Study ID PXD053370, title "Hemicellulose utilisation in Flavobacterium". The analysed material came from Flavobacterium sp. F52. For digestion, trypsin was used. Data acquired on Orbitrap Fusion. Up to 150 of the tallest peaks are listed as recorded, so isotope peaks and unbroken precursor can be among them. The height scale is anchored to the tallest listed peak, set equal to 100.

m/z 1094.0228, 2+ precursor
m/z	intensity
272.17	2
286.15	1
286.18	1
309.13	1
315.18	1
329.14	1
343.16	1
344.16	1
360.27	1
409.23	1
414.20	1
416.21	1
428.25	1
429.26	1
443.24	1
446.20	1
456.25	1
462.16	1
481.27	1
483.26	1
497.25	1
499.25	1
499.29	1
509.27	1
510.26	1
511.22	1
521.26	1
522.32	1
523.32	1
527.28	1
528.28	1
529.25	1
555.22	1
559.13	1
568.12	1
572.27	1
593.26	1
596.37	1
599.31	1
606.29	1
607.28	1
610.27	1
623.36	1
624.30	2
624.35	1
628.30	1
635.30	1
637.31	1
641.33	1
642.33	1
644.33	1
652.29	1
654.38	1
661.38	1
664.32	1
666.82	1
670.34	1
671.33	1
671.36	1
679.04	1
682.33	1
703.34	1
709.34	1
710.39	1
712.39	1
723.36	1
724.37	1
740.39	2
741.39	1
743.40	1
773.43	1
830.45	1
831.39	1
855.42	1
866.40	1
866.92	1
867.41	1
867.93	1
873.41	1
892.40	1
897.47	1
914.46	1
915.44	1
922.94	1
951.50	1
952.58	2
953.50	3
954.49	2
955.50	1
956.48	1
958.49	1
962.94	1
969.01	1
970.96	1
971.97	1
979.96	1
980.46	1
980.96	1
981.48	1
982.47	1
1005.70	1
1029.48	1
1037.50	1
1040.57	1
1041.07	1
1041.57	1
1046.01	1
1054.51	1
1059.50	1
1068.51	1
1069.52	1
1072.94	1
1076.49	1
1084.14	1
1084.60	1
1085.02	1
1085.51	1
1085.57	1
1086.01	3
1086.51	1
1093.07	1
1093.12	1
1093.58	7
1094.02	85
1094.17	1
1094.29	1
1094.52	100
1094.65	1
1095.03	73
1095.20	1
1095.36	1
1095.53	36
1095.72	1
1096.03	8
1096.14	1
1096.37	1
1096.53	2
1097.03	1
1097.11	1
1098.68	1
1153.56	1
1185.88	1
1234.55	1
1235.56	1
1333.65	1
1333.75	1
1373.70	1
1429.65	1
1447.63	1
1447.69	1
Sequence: LDNIANVDTYDGWSTIHPR
Confidence: 0.99
Other candidates: nothing close
Share of listed intensity explained: 84%
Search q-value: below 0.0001
Measured neutral mass: 2186.031 Da
Peak annotations: 272.17 (y2); 329.14 (int. NVD); 343.16 (b3); 344.16 (b3 M+1); 409.23 (y3); 414.20 (int. DNIA); 428.25 (a4); 456.25 (b4); 499.29 (a5); 509.27 (b5-H2O); 522.32 (y4); 527.28 (b5); 528.28 (b5 M+1); 607.28 (y10-H2O(2+)); 623.36 (y5); 624.30 (b6-NH3); 641.33 (b6); 642.33 (b6 M+1); 666.82 (y11(2+)); 710.39 (y6); 712.39 (a7); 723.36 (b7-NH3); 740.39 (b7); 741.39 (b7 M+1); 855.42 (b8); 866.40 (y15(2+)); 922.94 (y16(2+)); 953.50 (y8); 970.96 (y17-H2O(2+)); 979.96 (y17(2+)); 980.46 (y17(2+) M+1); 1068.51 (y9); 1085.02 (precursor-H2O(2+)); 1094.02 (precursor(2+)); 1094.52 (precursor(2+) M+1); 1095.03 (precursor(2+) M+2); 1095.53 (precursor(2+) M+3); 1234.55 (b11); 1235.56 (b11 M+1); 1429.65 (y12-H2O); 1447.63 (y12)